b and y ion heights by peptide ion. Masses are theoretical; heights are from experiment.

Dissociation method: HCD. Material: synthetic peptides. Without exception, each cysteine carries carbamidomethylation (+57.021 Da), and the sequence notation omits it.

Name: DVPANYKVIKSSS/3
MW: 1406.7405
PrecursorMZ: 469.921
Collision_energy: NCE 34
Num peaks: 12
106.050 14 y1
193.082 14 y2
215.103 45 b2
280.114 9 y3
408.209 36 y4
513.285 18 y9^2
521.293 23 y5
548.803 27 y10^2
597.330 100 y11^2
620.361 14 y6
748.456 9 y7
1025.563 5 y9

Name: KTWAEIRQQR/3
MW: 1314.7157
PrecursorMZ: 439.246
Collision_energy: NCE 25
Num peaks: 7
230.150 2 b2
350.714 20 y5^2
415.236 1 y6^2
450.754 7 y7^2
543.794 48 y8^2
594.318 100 y9^2
616.309 4 b5

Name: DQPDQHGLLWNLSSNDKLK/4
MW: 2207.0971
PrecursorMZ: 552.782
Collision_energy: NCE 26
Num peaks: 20
147.113 2 y1
244.093 25 b2
341.146 1 b3
388.292 1 y3
396.217 2 y7^2
452.759 3 y8^2
509.780 3 y9^2
584.985 1 y15^3
602.820 3 y10^2
617.362 2 y5
623.327 3 y16^3
652.805 2 b11^2
655.678 100 y17^3
659.362 2 y11^2
704.394 8 y6
744.414 3 y13^2
791.426 17 y7
812.944 2 y14^2
904.510 4 y8
1018.553 2 y9

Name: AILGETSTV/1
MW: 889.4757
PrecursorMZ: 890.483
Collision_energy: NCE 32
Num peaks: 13
118.086 2 y1
185.128 100 b2
219.134 37 y2
298.213 36 b3
306.166 10 y3
355.234 33 b4
407.214 10 y4
484.277 28 b5
585.324 20 b6
593.278 5 y6
672.356 5 b7
706.362 9 y7
773.404 1 b8

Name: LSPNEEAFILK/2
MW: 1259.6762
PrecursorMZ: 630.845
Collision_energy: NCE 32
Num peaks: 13
147.113 22 y1
201.123 17 b2
260.197 17 y2
373.281 8 y3
520.349 5 y4
530.787 100 y9^2
574.303 7 y10^2
591.386 10 y5
720.429 9 y6
849.472 18 y7
963.515 25 y8
1060.567 17 y9
1147.599 2 y10

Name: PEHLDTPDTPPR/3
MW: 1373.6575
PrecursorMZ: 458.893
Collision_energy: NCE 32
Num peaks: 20
175.119 23 y1
185.116 15 y3^2
227.103 4 b2
235.640 4 y4^2
272.172 23 y2
296.640 43 b5^2
341.680 33 y6^2
347.164 9 b6^2
364.162 36 b3
369.224 84 y3
392.203 2 y7^2
395.690 2 b7^2
470.272 100 y4
477.246 13 b4
585.299 53 y5
592.273 36 b5
682.352 34 y6
693.320 26 b6
783.400 3 y7
905.400 7 b8

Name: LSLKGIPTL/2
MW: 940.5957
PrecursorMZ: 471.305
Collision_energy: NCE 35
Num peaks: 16
132.102 63 y1
201.123 23 b2
233.150 27 y2
314.207 3 b3
330.202 58 y3
355.234 7 b7^2
405.758 5 b8^2
414.763 2 y8^2
442.302 11 b4
499.324 83 b5
612.408 100 b6
628.403 9 y6
709.461 4 b7
741.487 11 y7
810.508 25 b8
828.519 12 y8